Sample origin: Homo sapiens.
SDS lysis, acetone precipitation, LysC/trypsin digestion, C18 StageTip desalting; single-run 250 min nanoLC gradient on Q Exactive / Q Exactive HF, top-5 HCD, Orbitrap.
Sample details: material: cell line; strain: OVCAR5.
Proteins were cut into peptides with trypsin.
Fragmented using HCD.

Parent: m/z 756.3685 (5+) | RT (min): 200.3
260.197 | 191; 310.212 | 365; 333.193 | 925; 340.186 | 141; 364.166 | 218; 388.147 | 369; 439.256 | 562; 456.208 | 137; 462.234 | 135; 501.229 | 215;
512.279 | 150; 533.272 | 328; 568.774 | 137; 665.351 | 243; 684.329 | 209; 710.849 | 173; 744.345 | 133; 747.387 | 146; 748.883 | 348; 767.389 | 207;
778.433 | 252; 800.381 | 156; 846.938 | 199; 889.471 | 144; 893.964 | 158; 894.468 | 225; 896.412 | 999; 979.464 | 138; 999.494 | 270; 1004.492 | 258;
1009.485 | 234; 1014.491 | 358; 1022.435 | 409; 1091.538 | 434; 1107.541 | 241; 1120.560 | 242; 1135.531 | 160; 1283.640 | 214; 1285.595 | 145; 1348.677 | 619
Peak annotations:
y2	333.19
b4	388.15
y3	462.23
b5	501.23
y4	533.27
b13-H2O 2+	684.33
y15 2+	800.38
y8	889.47
y9	1004.49
y19 2+	1014.49
y10	1091.54
y12	1285.60
Proposed peptide: DTGNIGQERVDTVNHLADELINSGHSDAATIAEWK picked at isotope +1 [75%] / DTGNIGQERVDTVN[+0.9840]HLADELINSGHSDAATIAEWK [5%] / DTGNIGQERVDTVNHLADELIN[+0.9840]SGHSDAATIAEWK [5%] / something else [15%]
Species: Homo sapiens
Measured neutral mass: 3776.806 Da (M+1 peak)